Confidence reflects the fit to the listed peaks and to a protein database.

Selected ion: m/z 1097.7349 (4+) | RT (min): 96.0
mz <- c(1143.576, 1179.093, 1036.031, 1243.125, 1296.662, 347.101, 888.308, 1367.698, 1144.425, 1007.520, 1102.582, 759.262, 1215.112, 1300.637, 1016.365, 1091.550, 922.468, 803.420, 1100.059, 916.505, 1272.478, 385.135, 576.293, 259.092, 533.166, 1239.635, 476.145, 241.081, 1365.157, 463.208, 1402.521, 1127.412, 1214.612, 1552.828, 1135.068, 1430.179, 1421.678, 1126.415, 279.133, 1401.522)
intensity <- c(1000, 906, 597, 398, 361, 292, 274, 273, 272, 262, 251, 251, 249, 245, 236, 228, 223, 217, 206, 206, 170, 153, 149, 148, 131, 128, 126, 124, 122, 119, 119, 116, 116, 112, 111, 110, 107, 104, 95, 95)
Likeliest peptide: ADC(cam)EGPEEQQGAEEEEDGAASQGGLYEAIAGHWIQVLQC(cam)R [0.99]
Formula: C182H275N53O70S2
Theoretical neutral mass: 4386.9030 Da
Precursor error: +1.7 ppm
Share of listed intensity explained: 94%
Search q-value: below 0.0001
Source protein: Prolyl 3-hydroxylase 3 (P3H3, Q8IVL6)
Protein positions: 255-294
Organism: Homo sapiens
Observed mass: 4386.910 Da
Order taken from the database: A1-C3, P6-E7, G11-A12, G24-L25, Y26-I29, Q35-V36, Q38-R40
Fragment ions:
463.208 → y3
576.293 → y4
803.420 → y6
916.505 → y7
1102.582 → y8
1239.635 → y9
1296.662 → y10
1367.698 → y11
922.468 → y15 2+
1007.520 → y17 2+
1036.031 → y18 2+
1100.059 → y19 2+
1143.576 → y20 2+
1179.093 → y21 2+
1214.612 → y22 2+
1243.125 → y23 2+
1300.637 → y24 2+
1365.157 → y25 2+
347.101 → b3
476.145 → b4
533.166 → b5
759.262 → b7
888.308 → b8
1016.365 → b9
1144.425 → b10
1272.478 → b12
1401.522 → b13
1091.550 → y19-NH3 2+
1135.068 → y20-NH3 2+
1126.415 → b10-H2O
241.081 → int. EE-H2O
259.092 → int. EE
1127.412 → b10-H2O isotope
1215.112 → y22 2+ isotope
1402.521 → b13 isotope

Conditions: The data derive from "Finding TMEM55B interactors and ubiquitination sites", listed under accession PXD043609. Biological source: Homo sapiens. Adenovirus-expressed TMEM55B-WT-GFP or P66A-GFP in U2OS cells, ±300 µM NaAsO2 for 2 h; GFP-Trap immunoprecipitation, SDS-PAGE gel bands, TCEP/chloroacetamide, chymotrypsin digestion; nanoLC (Ultimate 3000) on Orbitrap Fusion Lumos; Mascot/Proteome Discoverer label-free AUC. Recorded for this sample: strain: U2OS; material: cells; genotype: overexpression of TMEM55B-GFP; extract: GFP immunoprecipitation, gel bands. Which instrument and fragmentation? Orbitrap Fusion Lumos and HCD.